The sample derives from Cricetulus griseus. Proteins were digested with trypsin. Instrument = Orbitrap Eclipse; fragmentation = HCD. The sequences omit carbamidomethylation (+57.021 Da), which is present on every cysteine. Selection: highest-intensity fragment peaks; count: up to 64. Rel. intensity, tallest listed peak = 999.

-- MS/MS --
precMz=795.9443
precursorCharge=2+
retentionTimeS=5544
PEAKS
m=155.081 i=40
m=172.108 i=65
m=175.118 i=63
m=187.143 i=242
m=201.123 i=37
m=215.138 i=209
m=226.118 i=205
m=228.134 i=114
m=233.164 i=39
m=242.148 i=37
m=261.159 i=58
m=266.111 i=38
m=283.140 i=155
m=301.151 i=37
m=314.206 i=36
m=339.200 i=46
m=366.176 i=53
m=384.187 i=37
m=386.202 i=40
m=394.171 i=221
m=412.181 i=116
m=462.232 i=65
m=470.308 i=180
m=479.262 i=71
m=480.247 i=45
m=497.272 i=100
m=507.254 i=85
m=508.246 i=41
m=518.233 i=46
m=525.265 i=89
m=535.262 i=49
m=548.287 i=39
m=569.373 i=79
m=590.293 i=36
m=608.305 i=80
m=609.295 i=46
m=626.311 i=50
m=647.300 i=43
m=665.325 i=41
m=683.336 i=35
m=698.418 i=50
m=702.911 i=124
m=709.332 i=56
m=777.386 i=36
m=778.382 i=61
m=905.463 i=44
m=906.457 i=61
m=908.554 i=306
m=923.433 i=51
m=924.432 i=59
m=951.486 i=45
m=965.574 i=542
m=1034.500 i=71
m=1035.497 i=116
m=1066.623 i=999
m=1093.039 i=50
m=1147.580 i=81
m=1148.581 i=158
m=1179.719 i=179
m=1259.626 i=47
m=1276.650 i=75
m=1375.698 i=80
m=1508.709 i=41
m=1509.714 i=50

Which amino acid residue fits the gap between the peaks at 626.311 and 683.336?
For a gap of 57.025, the match is glycine (G), with residue mass 57.021.

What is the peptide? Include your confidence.
EGPQITGPIEVPVVR
Match probability: 0.99

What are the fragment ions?
175.118: y1+ | 470.308: y4+ | 569.373: y5+ | 698.418: y6+ | 908.554: y8+ | 965.574: y9+ | 1066.623: y10+ | 702.911: y13++ | 412.181: b4+ | 525.265: b5+ | 626.311: b6+ | 683.336: b7+ | 266.111: b3-H2O+ | 394.171: b4-H2O+ | 507.254: b5-H2O+ | 608.305: b6-H2O+ | 665.325: b7-H2O+ | 384.187: a4+ | 497.272: a5+ | 155.081: internal GP | 187.143: internal IT-CO | 215.138: internal IT | 226.118: internal PQ | 242.148: internal QI | 283.140: internal GPQ | 339.200: internal PQI

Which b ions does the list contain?
b4, b5, b6 and b7.